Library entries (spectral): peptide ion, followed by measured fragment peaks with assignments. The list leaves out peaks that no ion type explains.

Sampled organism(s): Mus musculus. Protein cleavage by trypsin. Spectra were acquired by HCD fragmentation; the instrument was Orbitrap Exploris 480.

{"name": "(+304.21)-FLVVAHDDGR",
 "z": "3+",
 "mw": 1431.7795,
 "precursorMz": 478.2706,
 "mz_array": [120.08, 158.09, 175.12, 181.11, 185.17, 209.10, 213.16, 215.12, 232.14, 253.09, 300.13, 305.22, 308.17, 324.13, 330.14, 335.65, 347.17, 368.12, 385.19, 424.29, 425.15, 439.16, 444.19, 445.17, 452.29, 462.20, 537.38, 565.37, 581.25, 582.23, 599.26, 636.45, 653.27, 664.44, 670.29, 752.34, 763.51, 769.36, 834.55, 868.43, 981.52],
 "intensity_array": [5, 5, 9, 5, 1, 12, 2, 6, 65, 8, 32, 6, 2, 4, 2, 9, 30, 5, 4, 11, 2, 4, 2, 3, 74, 30, 13, 100, 1, 4, 32, 9, 3, 66, 48, 2, 12, 30, 5, 9, 7],
 "assignment": ["immonium F", "y1-NH3", "y1", "AH-CO internal", "LV-CO internal", "AH internal", "LV internal", "y2-NH3", "y2", "HD internal", "y5++", "intact tag", "VAH internal", "AHD internal", "y3-NH3", "y6++", "y3", "HDD internal", "y7++", "a1", "HDDG internal", "AHDD internal", "y4-H2O", "y4-NH3", "b1", "y4", "a2", "b2", "y5-H2O", "y5-NH3", "y5", "a3", "y6-NH3", "b3", "y6", "y7-NH3", "b4", "y7", "b5", "y8", "y9"]}
Confidence in the match: 99%

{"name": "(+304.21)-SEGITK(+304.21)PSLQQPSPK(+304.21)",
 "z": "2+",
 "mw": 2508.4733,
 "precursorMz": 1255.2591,
 "mz_array": [305.22, 392.25, 451.32, 521.29, 534.36, 548.38, 578.31, 635.41, 663.41, 691.40, 732.46, 792.45, 842.51, 843.50, 860.52, 971.56, 988.58, 1196.76, 1206.75, 1224.75, 1246.75, 1247.25, 1268.73, 1285.75, 1286.76, 1408.84, 1521.93, 1522.93, 1649.99, 1650.99, 1778.05],
 "intensity_array": [16, 7, 9, 8, 3, 100, 8, 10, 8, 17, 84, 12, 6, 14, 6, 5, 5, 10, 10, 44, 5, 11, 5, 24, 36, 6, 4, 7, 9, 13, 9],
 "assignment": ["intact tag", "b1", "y1", "b2", "TK(+304.21) internal", "y2", "b3", "y3", "a4", "b4", "y4", "b5", "y5-H2O", "y5-NH3", "y5", "y6-NH3", "y6", "a6", "b6-H2O", "b6", "precursor-NH3++", "precursor-NH3++ M+1", "y9-NH3", "y9", "y9 M+1", "b8", "b9", "b9 M+1", "b10", "b10 M+1", "b11"]}
Confidence in the match: 99%

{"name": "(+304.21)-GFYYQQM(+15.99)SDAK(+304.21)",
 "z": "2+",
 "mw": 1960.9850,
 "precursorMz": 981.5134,
 "mz_array": [136.08, 305.22, 362.24, 451.32, 481.31, 509.31, 522.36, 637.39, 644.38, 672.37, 724.42, 835.44, 871.46, 935.51, 949.51, 963.50, 999.52, 1091.56, 1127.58, 1174.60, 1226.64, 1261.63, 1290.64, 1376.66, 1389.71, 1440.65, 1447.69],
 "intensity_array": [7, 39, 37, 60, 34, 70, 100, 29, 48, 90, 42, 69, 11, 30, 69, 70, 9, 57, 7, 19, 16, 8, 6, 42, 8, 7, 17],
 "assignment": ["immonium Y", "intact tag", "b1", "y1", "a2", "b2", "y2", "y3", "a3", "b3", "y4", "b4", "y5", "y6-CH4SO", "precursor-CH4SO++", "b5", "y6", "b6", "y7", "b7-CH4SO", "y8-CH4SO", "b8-CH4SO", "y8", "b9-CH4SO", "y9-CH4SO", "b9", "b10-CH4SO"]}
Confidence in the match: 90%